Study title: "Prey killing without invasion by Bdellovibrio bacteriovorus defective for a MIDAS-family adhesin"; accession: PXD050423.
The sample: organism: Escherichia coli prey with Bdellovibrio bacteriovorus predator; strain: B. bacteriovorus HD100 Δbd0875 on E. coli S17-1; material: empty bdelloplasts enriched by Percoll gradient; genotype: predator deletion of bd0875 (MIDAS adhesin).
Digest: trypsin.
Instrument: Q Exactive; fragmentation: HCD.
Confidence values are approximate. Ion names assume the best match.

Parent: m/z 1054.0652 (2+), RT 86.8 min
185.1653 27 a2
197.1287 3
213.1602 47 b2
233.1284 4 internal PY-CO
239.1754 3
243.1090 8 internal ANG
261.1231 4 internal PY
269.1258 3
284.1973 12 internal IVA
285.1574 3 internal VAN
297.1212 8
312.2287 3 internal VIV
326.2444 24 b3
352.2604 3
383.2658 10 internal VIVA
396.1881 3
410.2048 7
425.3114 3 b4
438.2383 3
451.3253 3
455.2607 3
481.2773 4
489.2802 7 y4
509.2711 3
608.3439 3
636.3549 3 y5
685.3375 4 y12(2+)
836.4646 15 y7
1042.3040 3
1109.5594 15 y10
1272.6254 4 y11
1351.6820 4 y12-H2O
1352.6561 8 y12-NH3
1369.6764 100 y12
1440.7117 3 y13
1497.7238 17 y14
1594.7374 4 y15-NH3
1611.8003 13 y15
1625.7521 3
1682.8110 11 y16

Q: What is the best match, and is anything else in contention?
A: {"IVIVANGAPYGSESLFNSLR": "99%"}